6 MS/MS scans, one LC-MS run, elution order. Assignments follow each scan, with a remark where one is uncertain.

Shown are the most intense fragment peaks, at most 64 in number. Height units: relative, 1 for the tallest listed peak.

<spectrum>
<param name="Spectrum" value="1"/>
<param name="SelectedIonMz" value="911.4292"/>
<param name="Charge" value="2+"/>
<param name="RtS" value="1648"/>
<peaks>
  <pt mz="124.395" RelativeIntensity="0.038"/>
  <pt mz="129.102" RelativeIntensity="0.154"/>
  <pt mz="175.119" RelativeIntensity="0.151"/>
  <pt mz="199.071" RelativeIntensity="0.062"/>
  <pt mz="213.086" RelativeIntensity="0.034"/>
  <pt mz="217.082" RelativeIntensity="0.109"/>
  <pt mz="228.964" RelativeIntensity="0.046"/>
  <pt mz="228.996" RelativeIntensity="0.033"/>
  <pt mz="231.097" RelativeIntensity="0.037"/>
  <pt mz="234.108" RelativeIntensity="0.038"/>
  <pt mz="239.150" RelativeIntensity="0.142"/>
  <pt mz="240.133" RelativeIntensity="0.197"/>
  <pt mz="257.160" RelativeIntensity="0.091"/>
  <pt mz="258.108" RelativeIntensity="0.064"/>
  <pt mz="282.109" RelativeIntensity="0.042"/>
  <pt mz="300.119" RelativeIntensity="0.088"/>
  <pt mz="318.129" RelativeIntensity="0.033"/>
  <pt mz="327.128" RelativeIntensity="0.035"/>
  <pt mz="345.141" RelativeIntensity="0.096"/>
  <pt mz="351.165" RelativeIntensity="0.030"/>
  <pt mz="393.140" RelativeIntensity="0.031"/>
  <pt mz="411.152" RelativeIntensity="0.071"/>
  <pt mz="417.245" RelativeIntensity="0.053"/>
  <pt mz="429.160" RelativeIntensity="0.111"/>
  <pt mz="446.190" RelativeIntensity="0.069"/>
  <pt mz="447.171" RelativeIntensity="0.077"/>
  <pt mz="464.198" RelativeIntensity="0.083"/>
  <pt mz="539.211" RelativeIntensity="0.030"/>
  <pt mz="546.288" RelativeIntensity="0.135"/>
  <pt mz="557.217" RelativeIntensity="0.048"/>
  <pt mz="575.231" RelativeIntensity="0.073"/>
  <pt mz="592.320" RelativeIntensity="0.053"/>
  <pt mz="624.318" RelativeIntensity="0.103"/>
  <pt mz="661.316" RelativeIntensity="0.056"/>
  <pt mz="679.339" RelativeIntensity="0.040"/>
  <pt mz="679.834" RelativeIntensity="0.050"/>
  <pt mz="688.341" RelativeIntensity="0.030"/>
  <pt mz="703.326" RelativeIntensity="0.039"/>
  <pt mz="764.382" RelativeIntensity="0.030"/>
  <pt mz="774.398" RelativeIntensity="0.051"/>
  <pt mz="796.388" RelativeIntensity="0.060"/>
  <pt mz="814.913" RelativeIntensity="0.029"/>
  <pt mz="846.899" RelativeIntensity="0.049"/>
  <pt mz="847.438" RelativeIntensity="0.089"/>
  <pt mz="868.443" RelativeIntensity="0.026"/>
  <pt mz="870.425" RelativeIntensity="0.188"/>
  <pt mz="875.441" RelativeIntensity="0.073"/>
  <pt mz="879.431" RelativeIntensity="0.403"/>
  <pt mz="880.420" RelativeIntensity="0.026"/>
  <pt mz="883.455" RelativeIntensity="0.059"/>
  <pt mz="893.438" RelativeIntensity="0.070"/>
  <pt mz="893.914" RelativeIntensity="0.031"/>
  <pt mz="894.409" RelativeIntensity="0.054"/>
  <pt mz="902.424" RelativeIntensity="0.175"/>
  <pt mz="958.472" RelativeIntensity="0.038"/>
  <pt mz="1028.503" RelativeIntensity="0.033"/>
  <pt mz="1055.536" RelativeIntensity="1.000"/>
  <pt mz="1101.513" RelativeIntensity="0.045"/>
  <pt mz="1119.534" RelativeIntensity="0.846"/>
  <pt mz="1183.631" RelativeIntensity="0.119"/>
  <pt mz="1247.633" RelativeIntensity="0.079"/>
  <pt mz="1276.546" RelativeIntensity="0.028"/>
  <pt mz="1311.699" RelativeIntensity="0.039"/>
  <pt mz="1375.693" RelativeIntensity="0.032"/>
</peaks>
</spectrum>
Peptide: not identified

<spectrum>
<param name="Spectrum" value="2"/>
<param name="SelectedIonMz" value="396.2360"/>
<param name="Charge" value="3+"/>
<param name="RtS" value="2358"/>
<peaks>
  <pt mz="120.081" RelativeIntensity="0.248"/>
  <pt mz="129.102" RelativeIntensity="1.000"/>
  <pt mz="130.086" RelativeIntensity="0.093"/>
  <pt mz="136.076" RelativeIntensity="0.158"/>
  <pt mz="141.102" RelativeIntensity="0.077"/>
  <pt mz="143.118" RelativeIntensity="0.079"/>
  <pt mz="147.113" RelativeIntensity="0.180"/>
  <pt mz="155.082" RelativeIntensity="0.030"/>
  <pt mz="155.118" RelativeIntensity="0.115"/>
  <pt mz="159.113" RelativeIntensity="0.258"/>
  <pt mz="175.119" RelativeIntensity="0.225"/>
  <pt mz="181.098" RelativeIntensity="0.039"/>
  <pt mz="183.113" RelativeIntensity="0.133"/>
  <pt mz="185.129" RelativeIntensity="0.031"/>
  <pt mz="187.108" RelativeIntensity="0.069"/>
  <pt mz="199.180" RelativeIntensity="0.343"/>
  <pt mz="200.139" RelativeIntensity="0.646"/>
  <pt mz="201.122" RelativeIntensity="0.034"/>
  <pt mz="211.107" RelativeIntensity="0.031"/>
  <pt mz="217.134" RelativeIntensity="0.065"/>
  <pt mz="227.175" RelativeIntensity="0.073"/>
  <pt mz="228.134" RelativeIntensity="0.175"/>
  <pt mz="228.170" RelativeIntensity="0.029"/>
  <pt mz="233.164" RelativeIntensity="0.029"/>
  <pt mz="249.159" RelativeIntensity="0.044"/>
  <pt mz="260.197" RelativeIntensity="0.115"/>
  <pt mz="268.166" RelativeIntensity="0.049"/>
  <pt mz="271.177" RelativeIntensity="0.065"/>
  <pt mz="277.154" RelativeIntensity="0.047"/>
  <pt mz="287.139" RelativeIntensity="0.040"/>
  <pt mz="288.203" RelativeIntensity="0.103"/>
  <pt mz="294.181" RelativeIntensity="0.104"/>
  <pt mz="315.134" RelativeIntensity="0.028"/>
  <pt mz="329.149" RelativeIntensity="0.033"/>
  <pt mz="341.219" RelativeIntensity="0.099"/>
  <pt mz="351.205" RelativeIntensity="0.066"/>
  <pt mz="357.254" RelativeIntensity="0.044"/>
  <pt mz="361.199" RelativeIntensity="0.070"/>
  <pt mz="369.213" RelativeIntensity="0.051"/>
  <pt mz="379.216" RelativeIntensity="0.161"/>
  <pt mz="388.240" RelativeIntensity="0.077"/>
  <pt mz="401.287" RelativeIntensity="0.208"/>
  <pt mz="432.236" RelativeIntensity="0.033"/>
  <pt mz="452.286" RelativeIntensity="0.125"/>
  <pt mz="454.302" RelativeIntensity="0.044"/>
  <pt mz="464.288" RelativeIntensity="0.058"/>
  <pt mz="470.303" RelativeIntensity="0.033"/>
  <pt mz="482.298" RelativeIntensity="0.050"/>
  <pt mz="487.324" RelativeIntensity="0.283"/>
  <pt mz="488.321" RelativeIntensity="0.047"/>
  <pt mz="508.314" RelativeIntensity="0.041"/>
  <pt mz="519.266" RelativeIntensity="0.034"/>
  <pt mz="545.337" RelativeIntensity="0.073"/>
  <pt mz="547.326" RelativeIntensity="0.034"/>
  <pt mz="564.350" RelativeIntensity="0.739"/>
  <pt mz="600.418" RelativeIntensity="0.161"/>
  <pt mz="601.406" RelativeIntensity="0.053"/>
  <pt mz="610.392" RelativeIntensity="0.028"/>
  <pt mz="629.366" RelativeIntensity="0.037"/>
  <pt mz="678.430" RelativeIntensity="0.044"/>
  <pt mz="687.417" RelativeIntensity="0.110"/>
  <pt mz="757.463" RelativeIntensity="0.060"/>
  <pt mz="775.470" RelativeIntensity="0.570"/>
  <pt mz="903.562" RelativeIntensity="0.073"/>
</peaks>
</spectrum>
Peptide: LK(me)ILADSAWR
Chance of being right: 20%
Alternatives: LKILAD(me)SAWR (confidence 10%); something else (confidence 70%)
Matched peaks (first sequence):
m/z 175.119: y1
m/z 361.199: y2
m/z 432.236: y3
m/z 519.266: y4

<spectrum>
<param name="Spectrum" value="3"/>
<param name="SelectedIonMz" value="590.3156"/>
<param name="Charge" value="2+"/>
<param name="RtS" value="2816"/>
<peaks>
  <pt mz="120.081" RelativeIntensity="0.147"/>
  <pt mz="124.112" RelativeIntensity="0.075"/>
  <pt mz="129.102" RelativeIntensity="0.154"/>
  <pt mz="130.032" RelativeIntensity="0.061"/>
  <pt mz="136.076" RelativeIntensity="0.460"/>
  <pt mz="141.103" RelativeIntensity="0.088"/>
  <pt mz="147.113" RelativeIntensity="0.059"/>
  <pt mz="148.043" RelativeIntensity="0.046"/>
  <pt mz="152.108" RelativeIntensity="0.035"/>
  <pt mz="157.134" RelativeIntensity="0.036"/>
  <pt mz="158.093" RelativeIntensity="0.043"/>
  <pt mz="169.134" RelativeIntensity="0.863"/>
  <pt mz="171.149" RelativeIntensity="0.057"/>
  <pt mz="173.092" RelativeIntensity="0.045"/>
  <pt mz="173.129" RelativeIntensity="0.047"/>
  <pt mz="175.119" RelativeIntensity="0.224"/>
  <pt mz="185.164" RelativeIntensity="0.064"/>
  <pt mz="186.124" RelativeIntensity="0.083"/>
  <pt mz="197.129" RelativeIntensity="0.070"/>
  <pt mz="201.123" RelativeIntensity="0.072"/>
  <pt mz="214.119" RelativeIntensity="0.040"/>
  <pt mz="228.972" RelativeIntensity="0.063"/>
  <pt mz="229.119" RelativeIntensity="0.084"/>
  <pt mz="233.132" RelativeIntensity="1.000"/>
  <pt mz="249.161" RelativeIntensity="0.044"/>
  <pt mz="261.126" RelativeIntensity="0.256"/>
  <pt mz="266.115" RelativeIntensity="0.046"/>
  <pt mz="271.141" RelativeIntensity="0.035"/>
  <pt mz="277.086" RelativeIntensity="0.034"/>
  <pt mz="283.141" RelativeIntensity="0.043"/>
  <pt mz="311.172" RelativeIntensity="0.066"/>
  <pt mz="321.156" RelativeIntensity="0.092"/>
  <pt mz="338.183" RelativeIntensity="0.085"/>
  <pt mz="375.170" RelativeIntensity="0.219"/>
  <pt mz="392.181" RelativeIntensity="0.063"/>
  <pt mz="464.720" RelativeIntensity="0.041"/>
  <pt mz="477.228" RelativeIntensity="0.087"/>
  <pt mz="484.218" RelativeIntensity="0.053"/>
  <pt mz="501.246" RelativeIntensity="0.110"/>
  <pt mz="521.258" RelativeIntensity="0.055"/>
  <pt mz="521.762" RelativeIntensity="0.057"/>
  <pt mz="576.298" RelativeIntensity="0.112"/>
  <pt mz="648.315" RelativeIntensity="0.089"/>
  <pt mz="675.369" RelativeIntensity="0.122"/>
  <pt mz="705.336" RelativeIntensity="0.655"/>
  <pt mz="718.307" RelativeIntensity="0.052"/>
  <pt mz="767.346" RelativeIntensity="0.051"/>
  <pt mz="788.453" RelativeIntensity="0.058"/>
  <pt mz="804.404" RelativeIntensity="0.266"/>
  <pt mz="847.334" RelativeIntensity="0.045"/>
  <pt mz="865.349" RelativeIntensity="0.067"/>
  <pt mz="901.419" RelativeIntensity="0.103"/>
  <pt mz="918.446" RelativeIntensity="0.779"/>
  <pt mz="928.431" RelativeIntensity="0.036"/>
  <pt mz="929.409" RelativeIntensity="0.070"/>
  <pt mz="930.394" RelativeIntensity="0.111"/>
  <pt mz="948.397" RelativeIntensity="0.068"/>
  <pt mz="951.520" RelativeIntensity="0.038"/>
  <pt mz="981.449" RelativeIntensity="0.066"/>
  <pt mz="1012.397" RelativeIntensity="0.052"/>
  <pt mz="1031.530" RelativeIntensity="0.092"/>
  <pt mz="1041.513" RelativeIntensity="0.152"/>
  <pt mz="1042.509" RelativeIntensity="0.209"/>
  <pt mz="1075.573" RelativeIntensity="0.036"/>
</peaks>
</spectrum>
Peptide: LDYLVVGTGDK
Chance of being right: 85%
Alternatives: something else (confidence 15%)
Matched peaks:
m/z 147.113: y1
m/z 477.228: y5
m/z 576.298: y6
m/z 675.369: y7
m/z 338.183: y7++
m/z 788.453: y8
m/z 951.520: y9
m/z 229.119: b2
m/z 392.181: b3
m/z 129.102: y1-H2O
m/z 201.123: a2
m/z 136.076: immonium Y

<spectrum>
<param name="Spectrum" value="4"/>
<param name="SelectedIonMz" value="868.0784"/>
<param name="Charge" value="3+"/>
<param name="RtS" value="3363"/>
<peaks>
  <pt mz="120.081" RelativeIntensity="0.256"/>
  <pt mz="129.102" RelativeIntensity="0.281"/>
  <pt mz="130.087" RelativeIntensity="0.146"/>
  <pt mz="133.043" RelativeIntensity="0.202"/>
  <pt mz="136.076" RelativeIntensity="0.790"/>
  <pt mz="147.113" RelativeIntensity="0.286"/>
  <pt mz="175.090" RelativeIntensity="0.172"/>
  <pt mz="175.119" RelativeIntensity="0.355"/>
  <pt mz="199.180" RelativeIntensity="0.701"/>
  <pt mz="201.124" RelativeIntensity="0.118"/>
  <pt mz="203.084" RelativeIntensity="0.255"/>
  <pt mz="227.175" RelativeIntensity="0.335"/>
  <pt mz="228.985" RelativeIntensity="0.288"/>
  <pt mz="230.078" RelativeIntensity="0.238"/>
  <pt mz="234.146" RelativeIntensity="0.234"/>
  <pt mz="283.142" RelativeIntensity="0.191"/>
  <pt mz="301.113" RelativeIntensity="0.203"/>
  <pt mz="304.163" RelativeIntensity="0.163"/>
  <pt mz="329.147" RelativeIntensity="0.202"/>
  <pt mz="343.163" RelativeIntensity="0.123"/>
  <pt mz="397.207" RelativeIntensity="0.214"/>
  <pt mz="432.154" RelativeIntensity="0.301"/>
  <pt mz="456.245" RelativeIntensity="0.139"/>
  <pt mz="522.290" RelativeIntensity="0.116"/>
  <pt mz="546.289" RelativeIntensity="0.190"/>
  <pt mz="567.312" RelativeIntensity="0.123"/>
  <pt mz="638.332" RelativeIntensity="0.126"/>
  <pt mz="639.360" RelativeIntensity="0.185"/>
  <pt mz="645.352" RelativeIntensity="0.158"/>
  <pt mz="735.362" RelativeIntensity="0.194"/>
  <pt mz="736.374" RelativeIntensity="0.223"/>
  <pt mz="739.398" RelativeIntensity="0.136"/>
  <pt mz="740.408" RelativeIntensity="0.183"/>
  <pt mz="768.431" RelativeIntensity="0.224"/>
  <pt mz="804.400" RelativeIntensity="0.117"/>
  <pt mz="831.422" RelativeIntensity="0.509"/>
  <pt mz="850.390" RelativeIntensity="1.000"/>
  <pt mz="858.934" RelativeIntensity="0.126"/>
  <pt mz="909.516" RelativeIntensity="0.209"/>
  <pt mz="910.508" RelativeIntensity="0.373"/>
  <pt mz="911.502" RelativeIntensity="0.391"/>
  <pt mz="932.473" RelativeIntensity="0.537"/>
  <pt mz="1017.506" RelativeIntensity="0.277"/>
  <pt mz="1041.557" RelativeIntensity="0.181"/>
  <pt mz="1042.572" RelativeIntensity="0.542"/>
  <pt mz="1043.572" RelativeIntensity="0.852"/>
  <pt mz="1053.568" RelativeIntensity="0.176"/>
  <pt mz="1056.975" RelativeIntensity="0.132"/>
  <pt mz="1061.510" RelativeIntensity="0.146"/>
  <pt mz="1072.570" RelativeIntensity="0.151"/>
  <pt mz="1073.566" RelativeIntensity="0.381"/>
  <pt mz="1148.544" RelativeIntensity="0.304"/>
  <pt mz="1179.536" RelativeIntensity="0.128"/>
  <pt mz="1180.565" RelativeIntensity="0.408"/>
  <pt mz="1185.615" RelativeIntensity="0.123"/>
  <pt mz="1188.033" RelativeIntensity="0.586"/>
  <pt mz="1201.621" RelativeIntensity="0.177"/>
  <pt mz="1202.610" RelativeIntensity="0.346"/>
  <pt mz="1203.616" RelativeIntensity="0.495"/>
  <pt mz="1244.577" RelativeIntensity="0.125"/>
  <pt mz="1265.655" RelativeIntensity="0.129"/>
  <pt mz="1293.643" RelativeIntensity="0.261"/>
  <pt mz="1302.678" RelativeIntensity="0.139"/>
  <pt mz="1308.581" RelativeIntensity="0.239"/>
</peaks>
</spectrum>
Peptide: IIFDADRGEYIC(cam)SETGEVIEER at M+1
Chance of being right: 99%
Matched peaks:
m/z 175.119: y1
m/z 304.163: y2
m/z 546.289: y4
m/z 645.352: y5
m/z 932.473: y8
m/z 1061.510: y9
m/z 1148.544: y10
m/z 1308.581: y11
m/z 1056.975: y18++
m/z 1188.033: y20++
m/z 1244.577: y21++
m/z 227.175: b2
m/z 831.422: b7
m/z 1017.506: b9
m/z 1180.565: b10
m/z 1293.643: b11
m/z 1179.536: y20-NH3++
m/z 638.332: b11-H2O++
m/z 199.180: a2
m/z 1265.655: a11
m/z 120.081: immonium F
m/z 133.043: immonium C(cam)
m/z 136.076: immonium Y

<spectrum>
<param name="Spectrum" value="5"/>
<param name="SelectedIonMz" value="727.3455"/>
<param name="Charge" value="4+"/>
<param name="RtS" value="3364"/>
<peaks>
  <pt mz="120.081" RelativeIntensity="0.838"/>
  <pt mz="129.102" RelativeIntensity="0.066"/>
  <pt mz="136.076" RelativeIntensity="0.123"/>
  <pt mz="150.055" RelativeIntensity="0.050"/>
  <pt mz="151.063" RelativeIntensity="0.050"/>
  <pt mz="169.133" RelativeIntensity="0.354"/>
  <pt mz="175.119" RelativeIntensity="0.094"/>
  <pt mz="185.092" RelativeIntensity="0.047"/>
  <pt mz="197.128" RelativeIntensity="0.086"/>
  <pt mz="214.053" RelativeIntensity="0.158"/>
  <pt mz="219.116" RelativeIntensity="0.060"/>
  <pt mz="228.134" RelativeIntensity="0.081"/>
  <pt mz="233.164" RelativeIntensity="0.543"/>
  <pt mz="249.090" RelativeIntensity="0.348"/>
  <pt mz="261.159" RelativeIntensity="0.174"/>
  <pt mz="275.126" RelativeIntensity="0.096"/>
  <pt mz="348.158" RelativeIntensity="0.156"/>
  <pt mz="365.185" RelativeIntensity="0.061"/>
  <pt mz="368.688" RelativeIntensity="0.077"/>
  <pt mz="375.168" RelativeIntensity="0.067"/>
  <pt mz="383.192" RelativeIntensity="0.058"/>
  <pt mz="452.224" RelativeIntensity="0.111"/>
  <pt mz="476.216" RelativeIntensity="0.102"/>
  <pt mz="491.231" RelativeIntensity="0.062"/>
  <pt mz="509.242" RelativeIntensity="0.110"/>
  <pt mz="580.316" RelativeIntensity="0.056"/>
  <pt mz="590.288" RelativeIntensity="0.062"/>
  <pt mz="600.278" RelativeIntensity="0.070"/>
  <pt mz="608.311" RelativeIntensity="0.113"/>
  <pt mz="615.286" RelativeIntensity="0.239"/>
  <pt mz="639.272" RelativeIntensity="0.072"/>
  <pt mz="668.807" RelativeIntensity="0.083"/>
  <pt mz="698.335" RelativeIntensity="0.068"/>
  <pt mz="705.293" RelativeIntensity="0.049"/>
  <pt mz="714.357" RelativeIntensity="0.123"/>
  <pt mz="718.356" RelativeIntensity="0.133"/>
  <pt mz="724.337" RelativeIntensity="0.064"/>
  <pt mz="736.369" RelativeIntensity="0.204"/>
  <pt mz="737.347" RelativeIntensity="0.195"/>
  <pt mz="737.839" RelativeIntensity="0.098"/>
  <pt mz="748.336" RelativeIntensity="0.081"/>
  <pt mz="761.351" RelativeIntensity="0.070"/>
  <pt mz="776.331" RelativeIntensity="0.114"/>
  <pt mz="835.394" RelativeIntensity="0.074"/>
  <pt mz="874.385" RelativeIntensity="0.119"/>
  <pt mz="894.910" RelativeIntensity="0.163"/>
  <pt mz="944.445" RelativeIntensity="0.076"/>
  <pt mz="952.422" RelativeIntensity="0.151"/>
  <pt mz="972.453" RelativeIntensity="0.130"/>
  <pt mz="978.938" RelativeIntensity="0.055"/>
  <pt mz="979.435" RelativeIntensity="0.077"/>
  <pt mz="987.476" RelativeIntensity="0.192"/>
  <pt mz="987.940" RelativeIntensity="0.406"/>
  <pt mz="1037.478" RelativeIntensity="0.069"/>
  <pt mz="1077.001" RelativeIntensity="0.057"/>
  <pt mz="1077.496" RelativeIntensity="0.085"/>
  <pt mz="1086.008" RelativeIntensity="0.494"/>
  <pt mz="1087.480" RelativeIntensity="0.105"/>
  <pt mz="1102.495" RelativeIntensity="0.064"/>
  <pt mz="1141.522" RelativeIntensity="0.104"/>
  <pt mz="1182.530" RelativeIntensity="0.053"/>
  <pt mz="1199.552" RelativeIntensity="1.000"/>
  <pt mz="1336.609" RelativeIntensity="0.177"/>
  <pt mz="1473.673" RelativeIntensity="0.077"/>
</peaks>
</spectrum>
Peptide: FLNMVQPVADSLDHHPDLC(cam)VYYNR at M+3
Chance of being right: 65%
Alternatives: FLN(deam)MVQPVADSLDHHPDLC(cam)VYYNR at M+2 (confidence 25%); FLNMVQ(deam)PVADSLDHHPDLC(cam)VYYNR at M+2 (confidence 5%)
Matched peaks (first sequence):
m/z 175.119: y1
m/z 452.224: y3
m/z 615.286: y4
m/z 714.357: y5
m/z 874.385: y6
m/z 987.476: y7
m/z 1102.495: y8
m/z 1199.552: y9
m/z 600.278: y9++
m/z 1336.609: y10
m/z 668.807: y10++
m/z 1473.673: y11
m/z 737.347: y11++
m/z 894.910: y14++
m/z 952.422: y15++
m/z 987.940: y16++
m/z 1037.478: y17++
m/z 1086.008: y18++
m/z 724.337: y18+++
m/z 261.159: b2
m/z 1182.530: y9-NH3
m/z 978.938: y16-H2O++
m/z 979.435: y16-NH3++
m/z 1077.001: y18-H2O++
m/z 1077.496: y18-NH3++
m/z 1141.522: y19-NH3++
m/z 233.164: a2
m/z 169.133: internal PV-CO
m/z 197.128: internal PV
m/z 228.134: internal LN
m/z 275.126: internal HH
m/z 383.192: internal PVAD
m/z 748.336: internal PDLC(cam)VY
m/z 120.081: immonium F
m/z 136.076: immonium Y

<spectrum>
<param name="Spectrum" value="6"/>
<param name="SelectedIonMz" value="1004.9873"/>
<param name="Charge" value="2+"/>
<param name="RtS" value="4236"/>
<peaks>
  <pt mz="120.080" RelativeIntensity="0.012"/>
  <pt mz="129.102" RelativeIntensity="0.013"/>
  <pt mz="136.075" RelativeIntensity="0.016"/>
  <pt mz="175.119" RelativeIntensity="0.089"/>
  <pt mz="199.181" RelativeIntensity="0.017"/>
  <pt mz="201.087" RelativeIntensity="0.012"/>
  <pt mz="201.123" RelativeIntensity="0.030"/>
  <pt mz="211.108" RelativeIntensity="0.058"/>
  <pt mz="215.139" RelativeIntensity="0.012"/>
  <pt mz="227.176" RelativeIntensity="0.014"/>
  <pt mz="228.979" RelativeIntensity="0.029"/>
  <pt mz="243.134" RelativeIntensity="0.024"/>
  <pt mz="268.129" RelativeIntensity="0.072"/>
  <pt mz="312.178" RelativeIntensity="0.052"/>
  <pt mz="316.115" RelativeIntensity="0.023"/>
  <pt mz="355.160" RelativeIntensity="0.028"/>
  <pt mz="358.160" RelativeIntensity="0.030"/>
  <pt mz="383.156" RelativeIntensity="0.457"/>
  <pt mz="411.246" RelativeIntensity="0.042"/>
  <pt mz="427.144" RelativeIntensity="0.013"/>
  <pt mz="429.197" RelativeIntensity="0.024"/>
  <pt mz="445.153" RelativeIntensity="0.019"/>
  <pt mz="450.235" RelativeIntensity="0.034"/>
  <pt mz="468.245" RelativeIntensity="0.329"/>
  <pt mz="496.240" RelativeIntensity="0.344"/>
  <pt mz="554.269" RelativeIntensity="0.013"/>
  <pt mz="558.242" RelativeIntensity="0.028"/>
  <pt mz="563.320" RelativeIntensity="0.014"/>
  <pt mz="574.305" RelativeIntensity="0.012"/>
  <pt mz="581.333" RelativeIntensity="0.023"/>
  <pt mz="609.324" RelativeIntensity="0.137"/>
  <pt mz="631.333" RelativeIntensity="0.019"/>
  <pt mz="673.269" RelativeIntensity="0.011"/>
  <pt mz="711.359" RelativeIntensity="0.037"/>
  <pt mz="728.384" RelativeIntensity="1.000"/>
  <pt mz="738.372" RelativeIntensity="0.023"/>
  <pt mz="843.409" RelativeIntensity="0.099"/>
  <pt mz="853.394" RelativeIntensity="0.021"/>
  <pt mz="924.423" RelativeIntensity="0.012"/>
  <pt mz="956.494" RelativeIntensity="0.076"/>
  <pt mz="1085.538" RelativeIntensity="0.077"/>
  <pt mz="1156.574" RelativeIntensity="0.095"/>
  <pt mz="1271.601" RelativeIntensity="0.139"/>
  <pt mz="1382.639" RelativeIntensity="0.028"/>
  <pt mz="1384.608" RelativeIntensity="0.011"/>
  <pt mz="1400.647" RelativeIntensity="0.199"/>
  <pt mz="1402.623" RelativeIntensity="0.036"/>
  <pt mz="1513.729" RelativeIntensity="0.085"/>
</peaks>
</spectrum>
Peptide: LN(-nh3)GDIIEDAEIDPGYVHR
Chance of being right: 75%
Alternatives: something else (confidence 25%)
Matched peaks:
m/z 175.119: y1
m/z 312.178: y2
m/z 411.246: y3
m/z 574.305: y4
m/z 631.333: y5
m/z 728.384: y6
m/z 843.409: y7
m/z 956.494: y8
m/z 1085.538: y9
m/z 1156.574: y10
m/z 1271.601: y11
m/z 1400.647: y12
m/z 1513.729: y13
m/z 211.108: b2
m/z 268.129: b3
m/z 383.156: b4
m/z 496.240: b5
m/z 609.324: b6
m/z 738.372: b7
m/z 853.394: b8
m/z 924.423: b9
m/z 711.359: y6-NH3
m/z 1382.639: y12-H2O
m/z 355.160: a4
m/z 468.245: a5
m/z 581.333: a6
m/z 199.181: internal II-CO
m/z 201.087: internal AE
m/z 215.139: internal IE-CO
m/z 227.176: internal II
m/z 243.134: internal IE
m/z 316.115: internal EDA
m/z 358.160: internal IED
m/z 429.197: internal IEDA
m/z 445.153: internal EDAE
m/z 554.269: internal PGYVH
m/z 136.075: immonium Y

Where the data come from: Experimental condition: organism: Metallosphaera javensis and Candidatus Micrarchaeota ARM-1; material: whole cells; treatment: co-culture with symbiont ARM-1. Peptides were produced with trypsin as the protease. Precursors were fragmented using HCD; instrument: Orbitrap Exploris 480.